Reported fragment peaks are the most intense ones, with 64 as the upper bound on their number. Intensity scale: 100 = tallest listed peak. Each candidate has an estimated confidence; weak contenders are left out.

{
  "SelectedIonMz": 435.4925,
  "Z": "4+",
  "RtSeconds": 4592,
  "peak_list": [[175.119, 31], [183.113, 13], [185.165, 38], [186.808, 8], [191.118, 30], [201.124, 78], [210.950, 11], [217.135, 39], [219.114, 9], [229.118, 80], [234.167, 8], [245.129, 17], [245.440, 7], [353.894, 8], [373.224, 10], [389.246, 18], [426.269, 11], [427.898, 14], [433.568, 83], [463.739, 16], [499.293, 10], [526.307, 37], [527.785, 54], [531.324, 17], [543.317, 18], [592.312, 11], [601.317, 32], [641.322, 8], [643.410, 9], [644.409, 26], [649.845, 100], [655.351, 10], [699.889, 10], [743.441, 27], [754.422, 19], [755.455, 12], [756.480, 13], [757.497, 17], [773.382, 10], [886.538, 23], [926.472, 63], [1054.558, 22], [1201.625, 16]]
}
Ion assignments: y1 +R (175.119); y3 +TI (389.246); y4 +H (526.307); y5 +E (655.351); y6 +V (754.422); y8 +GD (926.472); y8^2 (463.739); y9 +K (1054.558); y9^2 (527.785); y10 +F (1201.625); y10^2 (601.317); y11^2 +P (649.845); y11^3 (433.568); y10-H2O^2 (592.312); y11-NH3^2 (641.322); a2 (185.165); internal VE-CO (201.124); internal PF-CO (217.135); internal VE (229.118); internal PF (245.129); internal PFK (373.224)
Best hit: IVEVPFKGDVEHTIR (0.99)
Mods: none | Chemical formula: C79H127N21O23 | Monoisotopic mass: 1737.9414 Da | Precursor mass error: -0.3 ppm | Species: Mus musculus | Precursor neutral mass: 1737.941 Da

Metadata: The biological material was derived from Mus musculus. Protease: trypsin. Instrument: Orbitrap Exploris 480 (fragmentation by HCD).